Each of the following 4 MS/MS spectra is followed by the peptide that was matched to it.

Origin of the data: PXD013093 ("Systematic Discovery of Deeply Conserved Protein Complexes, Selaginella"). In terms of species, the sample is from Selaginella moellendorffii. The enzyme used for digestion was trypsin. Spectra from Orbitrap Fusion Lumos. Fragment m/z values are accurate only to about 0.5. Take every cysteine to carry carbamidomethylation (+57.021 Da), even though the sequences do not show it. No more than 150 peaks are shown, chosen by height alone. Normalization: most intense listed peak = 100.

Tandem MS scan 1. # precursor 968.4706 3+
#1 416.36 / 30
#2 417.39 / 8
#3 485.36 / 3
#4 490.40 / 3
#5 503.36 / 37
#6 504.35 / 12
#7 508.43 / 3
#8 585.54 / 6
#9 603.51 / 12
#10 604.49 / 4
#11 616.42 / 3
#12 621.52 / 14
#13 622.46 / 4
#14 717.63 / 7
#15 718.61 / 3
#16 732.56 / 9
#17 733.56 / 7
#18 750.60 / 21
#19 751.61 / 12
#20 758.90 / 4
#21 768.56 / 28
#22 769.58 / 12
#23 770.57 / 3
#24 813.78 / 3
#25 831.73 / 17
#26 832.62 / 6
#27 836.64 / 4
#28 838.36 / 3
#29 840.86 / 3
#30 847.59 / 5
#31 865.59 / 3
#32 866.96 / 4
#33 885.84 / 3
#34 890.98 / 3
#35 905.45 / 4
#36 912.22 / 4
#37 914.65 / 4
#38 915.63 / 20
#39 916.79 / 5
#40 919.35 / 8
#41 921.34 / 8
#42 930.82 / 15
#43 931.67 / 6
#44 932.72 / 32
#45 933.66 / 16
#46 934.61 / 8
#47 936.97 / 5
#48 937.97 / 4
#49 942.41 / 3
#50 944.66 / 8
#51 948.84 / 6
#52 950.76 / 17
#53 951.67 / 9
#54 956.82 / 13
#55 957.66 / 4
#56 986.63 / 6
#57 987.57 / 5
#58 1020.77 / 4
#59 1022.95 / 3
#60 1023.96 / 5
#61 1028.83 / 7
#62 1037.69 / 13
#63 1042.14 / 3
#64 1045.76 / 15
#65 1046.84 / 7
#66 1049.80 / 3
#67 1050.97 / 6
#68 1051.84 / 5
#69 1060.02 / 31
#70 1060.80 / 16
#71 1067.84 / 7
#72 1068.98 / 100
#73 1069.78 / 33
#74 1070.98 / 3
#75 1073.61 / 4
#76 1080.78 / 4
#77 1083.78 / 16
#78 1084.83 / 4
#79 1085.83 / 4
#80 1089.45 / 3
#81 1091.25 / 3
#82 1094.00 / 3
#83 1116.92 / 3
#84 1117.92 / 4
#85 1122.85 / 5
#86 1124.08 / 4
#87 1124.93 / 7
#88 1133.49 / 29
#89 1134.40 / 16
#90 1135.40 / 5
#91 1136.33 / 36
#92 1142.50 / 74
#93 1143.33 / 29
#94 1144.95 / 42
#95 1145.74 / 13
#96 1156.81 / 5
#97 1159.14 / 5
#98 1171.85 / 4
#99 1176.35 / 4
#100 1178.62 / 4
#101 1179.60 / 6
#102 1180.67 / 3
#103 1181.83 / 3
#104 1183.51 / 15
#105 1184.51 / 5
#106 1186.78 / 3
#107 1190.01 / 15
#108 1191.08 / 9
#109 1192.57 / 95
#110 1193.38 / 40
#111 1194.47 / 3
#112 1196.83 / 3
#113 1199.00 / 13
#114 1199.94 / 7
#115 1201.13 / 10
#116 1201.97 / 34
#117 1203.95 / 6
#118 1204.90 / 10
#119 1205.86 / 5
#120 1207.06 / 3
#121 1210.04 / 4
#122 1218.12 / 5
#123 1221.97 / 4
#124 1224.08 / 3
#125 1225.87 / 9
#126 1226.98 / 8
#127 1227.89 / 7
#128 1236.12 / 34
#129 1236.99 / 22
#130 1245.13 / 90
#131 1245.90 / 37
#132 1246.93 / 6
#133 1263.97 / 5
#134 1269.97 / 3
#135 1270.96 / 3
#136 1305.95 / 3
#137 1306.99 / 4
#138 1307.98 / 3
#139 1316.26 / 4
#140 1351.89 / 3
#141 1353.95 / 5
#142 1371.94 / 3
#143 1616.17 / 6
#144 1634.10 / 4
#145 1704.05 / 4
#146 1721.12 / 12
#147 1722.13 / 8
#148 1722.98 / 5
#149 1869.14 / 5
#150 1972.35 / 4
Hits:
- TATSFIFPTTGTGAW(diox)ESALTNTLSPGDK [fairly confident]
Error: +0.9 ppm
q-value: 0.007
Measured neutral mass: 2902.390 Da
Assignments: 1068.98 y21^2+ | 1142.50 y22^2+ | 1144.95 b22^2+ | 503.36 y5 | 932.72 y9 | 416.36 y4 | 768.56 b7 | 750.60 b7-H2O | 915.63 y9-NH3 | 933.66 y9 isotope | 1045.76 y10 | 621.52 b6 | 1199.00 y23^2+ | 603.51 b6-H2O | 751.61 b7-H2O isotope | 504.35 y5 isotope | 769.58 b7 isotope | 1201.13 b23^2+ | 1225.87 b12 | 921.34 b18-H2O^2+ | 417.39 y4 isotope | 1226.98 b12 isotope | 717.63 y7 | 1046.84 y10 isotope | 986.63 b19^2+ | 1353.95 b14 | 916.79 y9-NH3 isotope | 847.59 b8-H2O | 622.46 b6 isotope | 604.49 b6-H2O isotope | 616.42 y6 | 490.40 b5-H2O | 508.43 b5 | 865.59 b8 | 718.61 y7 isotope | 485.36 y5-H2O | 1186.78 y12-NH3

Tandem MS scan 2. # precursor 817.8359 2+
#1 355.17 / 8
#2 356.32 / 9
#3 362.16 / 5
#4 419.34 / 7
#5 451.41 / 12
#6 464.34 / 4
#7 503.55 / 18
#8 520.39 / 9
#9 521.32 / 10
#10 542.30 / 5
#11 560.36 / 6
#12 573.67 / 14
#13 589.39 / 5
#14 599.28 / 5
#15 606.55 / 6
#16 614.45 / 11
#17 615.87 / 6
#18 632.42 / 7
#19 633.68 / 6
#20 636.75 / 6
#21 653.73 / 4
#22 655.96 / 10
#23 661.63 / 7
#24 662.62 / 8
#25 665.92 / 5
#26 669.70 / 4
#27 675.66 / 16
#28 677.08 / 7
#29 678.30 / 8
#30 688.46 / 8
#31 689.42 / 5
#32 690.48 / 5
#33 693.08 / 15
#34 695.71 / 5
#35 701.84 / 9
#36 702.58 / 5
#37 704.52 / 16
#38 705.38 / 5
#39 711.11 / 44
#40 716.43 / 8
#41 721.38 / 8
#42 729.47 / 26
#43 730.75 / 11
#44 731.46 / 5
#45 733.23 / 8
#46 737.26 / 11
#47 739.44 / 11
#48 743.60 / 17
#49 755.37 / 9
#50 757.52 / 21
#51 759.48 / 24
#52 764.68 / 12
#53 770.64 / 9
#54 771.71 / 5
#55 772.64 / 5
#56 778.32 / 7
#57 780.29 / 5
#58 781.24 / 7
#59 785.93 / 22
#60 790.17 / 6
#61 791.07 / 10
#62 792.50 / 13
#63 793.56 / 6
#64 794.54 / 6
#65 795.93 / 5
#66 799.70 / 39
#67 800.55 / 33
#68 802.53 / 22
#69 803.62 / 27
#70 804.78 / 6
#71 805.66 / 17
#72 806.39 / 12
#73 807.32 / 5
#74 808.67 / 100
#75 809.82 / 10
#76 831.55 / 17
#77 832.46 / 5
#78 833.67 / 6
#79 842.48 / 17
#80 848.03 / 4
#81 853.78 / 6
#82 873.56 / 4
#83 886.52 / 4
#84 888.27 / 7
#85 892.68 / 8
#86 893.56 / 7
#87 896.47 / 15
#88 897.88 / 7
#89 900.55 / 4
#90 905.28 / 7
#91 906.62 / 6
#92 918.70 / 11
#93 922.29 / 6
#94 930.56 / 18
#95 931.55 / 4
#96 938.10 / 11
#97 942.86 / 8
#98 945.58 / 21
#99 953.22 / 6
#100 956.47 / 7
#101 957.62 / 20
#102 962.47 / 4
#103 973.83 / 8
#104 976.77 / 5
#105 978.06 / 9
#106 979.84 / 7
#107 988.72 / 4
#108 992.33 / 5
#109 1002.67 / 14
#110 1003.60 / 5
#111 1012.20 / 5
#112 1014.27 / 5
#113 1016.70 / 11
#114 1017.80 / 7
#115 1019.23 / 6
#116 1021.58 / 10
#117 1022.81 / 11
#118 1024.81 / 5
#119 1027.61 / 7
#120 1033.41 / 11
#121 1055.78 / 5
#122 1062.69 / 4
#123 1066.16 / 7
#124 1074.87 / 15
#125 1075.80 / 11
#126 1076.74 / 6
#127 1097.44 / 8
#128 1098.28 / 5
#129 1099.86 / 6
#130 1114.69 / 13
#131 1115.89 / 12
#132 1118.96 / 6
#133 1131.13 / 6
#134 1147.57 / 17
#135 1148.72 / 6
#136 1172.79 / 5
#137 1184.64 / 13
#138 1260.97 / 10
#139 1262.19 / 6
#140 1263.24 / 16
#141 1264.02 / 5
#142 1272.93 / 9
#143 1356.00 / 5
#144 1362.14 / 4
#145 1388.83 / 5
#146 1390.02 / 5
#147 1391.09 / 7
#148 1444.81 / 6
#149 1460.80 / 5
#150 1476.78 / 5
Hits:
- DVGTDW(kyn)DLDYEM(ox)R [fairly confident]
Error: +0.4 ppm
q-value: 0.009
Measured neutral mass: 1633.657 Da
Assignments: 808.67 precursor-H2O^2+ | 711.11 y11^2+ | 729.47 y5 | 957.62 y7 | 842.48 y6 | 1147.57 y8 | 1184.64 b10 | 451.41 y3 | 614.45 y4 | 1021.58 b9 | 678.30 b6 | 355.17 b4-H2O | 906.62 b8 | 1148.72 y8 isotope | 1460.80 b12

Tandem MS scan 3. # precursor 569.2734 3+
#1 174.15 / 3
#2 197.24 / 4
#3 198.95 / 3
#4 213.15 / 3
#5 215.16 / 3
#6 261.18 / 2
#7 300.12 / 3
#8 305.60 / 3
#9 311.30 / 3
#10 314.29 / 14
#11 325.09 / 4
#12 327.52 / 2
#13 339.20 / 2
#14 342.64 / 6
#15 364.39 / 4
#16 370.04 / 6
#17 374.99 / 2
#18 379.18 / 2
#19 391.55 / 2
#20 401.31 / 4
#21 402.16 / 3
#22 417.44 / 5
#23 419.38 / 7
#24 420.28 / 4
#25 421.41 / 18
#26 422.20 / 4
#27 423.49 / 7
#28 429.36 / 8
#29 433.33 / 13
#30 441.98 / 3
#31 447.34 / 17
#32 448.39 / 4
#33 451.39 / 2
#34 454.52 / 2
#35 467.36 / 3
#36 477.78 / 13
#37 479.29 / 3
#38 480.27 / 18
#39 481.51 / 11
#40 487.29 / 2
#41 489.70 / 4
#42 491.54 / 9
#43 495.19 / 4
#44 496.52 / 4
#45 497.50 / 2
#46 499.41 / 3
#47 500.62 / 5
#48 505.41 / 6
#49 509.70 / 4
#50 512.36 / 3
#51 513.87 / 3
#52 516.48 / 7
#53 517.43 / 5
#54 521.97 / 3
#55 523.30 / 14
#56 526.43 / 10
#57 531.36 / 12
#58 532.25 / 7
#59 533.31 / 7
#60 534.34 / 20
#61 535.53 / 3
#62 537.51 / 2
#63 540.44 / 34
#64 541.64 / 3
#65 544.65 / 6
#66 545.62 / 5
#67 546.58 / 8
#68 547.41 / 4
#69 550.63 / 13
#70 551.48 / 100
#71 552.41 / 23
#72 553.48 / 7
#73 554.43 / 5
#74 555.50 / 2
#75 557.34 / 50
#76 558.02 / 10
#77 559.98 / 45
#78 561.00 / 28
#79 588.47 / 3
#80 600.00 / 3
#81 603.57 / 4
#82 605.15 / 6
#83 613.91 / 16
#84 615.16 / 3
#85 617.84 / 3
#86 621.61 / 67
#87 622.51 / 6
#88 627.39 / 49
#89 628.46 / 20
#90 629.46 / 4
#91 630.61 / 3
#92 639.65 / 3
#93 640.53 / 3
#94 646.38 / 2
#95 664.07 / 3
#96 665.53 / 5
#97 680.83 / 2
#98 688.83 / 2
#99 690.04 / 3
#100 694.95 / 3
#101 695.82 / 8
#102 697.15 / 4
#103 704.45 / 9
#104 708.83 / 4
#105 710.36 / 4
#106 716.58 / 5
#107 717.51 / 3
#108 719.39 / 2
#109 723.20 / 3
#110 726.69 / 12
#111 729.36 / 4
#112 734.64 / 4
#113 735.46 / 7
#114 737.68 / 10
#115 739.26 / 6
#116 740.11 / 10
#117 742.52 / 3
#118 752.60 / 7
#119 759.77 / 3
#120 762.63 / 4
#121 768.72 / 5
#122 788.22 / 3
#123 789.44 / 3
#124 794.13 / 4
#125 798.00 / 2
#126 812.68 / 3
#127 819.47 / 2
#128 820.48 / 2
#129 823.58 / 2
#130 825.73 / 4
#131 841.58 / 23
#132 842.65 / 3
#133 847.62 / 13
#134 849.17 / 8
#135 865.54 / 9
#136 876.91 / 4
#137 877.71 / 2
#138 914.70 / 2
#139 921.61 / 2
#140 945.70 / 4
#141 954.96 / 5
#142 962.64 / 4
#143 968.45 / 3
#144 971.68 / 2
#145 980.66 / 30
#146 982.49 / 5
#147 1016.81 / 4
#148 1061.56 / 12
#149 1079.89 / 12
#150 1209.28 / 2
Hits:
- ETSFSSLLDVFW(kyn)DR [fairly confident]
Error: -0.7 ppm
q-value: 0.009
Measured neutral mass: 1704.798 Da
Assignments: 621.61 y10^2+ | 627.39 y4 | 540.44 b10^2+ | 980.66 b9 | 841.58 y6 | 628.46 y4 isotope | 534.34 b5-H2O or y8^2+ | 421.41 y6^2+ | 480.27 y3 | 447.34 b4-H2O | 613.91 b11^2+ | 314.29 y4^2+ | 847.62 b8-H2O | 477.78 y7^2+ | 433.33 b8^2+ | 531.36 b10-H2O^2+ | 865.54 b8 | 752.60 b7 | 448.39 b4-H2O isotope | 842.65 y6 isotope | 823.58 y6-H2O

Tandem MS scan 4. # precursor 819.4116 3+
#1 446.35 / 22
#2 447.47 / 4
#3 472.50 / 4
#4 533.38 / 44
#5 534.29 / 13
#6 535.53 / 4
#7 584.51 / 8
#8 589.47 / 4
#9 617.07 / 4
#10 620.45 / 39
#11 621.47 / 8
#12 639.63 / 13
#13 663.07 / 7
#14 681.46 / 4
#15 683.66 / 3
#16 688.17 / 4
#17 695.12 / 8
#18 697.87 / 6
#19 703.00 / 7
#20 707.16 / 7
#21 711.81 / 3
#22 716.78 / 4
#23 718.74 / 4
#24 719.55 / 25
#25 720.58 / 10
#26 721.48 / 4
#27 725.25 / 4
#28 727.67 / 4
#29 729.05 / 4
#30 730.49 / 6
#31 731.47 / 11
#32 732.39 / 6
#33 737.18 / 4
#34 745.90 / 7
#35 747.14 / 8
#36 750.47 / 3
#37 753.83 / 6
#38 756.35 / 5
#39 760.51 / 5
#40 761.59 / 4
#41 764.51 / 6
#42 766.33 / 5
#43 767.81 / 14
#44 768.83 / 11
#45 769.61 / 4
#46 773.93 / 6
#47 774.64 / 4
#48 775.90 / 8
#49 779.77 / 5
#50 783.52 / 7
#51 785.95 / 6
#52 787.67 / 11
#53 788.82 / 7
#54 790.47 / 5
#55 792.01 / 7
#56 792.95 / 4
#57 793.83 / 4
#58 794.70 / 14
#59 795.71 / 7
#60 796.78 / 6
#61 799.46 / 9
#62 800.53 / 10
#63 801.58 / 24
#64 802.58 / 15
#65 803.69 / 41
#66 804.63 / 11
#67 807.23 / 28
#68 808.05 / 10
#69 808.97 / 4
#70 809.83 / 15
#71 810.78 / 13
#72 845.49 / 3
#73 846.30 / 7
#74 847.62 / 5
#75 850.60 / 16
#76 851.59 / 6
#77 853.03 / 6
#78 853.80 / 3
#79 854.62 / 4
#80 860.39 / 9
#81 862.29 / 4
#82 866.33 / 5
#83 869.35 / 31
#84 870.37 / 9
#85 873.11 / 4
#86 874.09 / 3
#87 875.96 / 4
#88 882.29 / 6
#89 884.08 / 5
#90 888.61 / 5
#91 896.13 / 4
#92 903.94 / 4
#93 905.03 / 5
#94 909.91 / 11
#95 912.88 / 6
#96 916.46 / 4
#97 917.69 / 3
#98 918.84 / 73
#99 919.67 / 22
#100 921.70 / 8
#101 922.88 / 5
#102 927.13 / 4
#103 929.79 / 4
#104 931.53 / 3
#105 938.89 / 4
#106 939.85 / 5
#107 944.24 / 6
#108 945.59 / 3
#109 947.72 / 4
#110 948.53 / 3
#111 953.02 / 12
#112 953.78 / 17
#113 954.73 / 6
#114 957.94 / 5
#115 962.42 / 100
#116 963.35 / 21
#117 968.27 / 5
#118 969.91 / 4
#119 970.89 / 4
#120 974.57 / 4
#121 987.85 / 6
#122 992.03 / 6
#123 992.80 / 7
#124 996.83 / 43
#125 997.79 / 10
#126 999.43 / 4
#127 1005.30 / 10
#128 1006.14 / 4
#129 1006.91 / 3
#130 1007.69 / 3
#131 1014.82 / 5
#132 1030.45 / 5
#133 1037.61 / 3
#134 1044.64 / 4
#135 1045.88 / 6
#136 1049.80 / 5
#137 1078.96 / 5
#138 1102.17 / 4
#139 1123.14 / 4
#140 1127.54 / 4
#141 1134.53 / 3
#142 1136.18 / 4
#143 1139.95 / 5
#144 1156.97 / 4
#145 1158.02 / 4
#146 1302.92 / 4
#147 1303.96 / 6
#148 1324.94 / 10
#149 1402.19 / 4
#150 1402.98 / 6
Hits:
- TLLSIGGGSSDKEAFAAMVSSPSSR with an M+1 precursor [fairly confident]
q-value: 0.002
Measured neutral mass: 2455.213 Da (M+1 peak)
Assignments: 962.42 b20^2+ | 918.84 b19^2+ | 533.38 y5 | 996.83 b21-H2O^2+ | 803.69 b17^2+ | 620.45 y6 | 869.35 b18^2+ | 719.55 y7 | 446.35 y4 | 850.60 y8 | 794.70 b17-H2O^2+ | 534.29 y5 isotope | 720.58 y7 isotope | 921.70 y9 | 621.47 y6 isotope | 851.59 y8 isotope | 922.88 y9 isotope | 447.47 y4 isotope